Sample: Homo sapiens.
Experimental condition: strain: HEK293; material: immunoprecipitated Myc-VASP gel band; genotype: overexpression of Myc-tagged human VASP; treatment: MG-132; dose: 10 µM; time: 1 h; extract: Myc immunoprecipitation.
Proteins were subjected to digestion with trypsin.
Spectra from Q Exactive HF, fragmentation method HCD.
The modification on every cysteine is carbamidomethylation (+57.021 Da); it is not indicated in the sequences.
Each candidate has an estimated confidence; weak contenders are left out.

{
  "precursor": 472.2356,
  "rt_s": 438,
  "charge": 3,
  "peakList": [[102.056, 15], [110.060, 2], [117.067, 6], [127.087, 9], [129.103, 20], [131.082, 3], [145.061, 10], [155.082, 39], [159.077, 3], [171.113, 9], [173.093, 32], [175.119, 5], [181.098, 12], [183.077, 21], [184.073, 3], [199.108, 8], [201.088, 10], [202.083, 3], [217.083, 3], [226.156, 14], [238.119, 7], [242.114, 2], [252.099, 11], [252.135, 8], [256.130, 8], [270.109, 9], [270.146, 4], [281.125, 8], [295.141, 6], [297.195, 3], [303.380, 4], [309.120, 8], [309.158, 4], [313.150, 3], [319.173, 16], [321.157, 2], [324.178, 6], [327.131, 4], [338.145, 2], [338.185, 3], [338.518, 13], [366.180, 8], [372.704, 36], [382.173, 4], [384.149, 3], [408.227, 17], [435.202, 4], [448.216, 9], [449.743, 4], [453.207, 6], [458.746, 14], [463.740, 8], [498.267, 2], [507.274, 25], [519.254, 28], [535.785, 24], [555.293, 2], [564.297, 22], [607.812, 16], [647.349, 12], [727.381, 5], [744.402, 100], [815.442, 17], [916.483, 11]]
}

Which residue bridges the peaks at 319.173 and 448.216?
Observed 129.043, residue mass 129.043, matched to glutamate (E).

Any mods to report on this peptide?
No modification to report.

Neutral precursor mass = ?
In daltons, 1413.685, from (m/z − 1.00728) × 3.

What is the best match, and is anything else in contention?
EASGGPTAPKAESGR
P(correct): 0.99
Not ruled out: -

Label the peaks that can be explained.
102.056	a1
117.067	int. SG-CO
127.087	int. GP-CO
131.082	int. AS-CO
145.061	int. SG
155.082	int. GP
159.077	int. AS
171.113	int. PT-CO
173.093	a2
175.119	y1
181.098	int. PT-H2O
183.077	b2-H2O
184.073	int. SGG-H2O
199.108	int. PT
201.088	b2
202.083	int. SGG
217.083	int. ES
226.156	int. PK
238.119	int. GPT-H2O
252.135	int. PTA-H2O
256.130	int. GPT
270.109	b3-H2O
270.146	int. PTA
297.195	int. APK
313.150	int. GGPT
319.173	y3
324.178	y6^2
327.131	b4-H2O
372.704	y7^2
384.149	b5-H2O
408.227	y8^2
448.216	y4
449.743	y9-H2O^2
458.746	y9^2
498.267	y10-H2O^2
507.274	y10^2
519.254	y5
535.785	y11^2
555.293	y12-H2O^2
564.297	y12^2
607.812	y13^2
647.349	y6
727.381	y7-NH3
744.402	y7
815.442	y8
916.483	y9

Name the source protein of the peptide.
Vasodilator-stimulated phosphoprotein (VASP, P50552), residues 243 to 257.

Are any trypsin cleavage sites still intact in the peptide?
1, after K10.

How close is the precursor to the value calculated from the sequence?
Since the calculated m/z is 472.2355, the error works out to +0.1 ppm.